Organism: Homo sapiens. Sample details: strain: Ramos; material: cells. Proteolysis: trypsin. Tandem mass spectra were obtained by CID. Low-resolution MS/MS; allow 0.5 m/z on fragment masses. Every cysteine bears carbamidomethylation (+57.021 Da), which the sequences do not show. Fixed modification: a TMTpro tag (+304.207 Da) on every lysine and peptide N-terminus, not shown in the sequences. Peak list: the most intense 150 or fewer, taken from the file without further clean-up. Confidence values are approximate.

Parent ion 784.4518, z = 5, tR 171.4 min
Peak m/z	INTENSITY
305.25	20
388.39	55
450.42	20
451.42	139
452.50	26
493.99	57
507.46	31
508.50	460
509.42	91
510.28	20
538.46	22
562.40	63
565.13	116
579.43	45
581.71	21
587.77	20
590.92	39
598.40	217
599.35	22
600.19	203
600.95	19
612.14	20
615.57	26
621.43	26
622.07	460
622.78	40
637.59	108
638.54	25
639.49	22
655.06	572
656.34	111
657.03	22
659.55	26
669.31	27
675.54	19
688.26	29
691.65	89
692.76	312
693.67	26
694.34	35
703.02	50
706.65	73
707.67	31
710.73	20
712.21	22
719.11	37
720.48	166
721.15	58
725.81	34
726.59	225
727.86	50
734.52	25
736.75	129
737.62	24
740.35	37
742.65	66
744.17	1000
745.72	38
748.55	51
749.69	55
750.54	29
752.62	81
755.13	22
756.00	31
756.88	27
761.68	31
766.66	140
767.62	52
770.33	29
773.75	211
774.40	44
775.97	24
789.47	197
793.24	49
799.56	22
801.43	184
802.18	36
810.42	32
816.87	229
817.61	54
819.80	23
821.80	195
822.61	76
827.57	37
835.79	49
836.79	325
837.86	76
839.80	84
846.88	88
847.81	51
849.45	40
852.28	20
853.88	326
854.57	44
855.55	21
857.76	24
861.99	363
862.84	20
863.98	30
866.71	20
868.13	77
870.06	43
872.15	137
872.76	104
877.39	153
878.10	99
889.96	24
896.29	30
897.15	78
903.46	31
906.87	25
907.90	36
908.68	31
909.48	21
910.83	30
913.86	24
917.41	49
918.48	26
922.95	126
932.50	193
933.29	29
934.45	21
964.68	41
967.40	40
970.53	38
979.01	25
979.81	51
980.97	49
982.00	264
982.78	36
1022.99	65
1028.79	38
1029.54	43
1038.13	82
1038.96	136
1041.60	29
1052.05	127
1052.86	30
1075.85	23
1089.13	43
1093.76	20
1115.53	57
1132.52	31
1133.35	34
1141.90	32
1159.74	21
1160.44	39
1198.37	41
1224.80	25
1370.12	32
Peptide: DVGLVKEEVDVAVITAAECLKEEGK, probability 99%
Calculated monoisotopic mass: 3917.2177 Da
Precursor mass error: +1.2 ppm
Matched intensity: 23%
Protein match: Zinc finger FYVE domain-containing protein 16 (ZFYVE16, Q7Z3T8)
Protein positions: 274-298
Species: Homo sapiens
Measured neutral mass: 3917.223 Da
Labelled peaks:
508.50  y2
836.79  y9^2+
982.00  b13^2+
600.19  y5^2+
789.47  b9^2+
932.50  b12^2+
766.66  y4
451.42  y1
872.15  y10^2+
736.75  y7^2+
1052.05  b21^3+
922.95  y11^2+ or b12-H2O^2+
637.59  y3
509.42  y2 iso1
1038.13  b14^2+
767.62  y4 iso1
452.50  y1 iso1
638.54  y3 iso1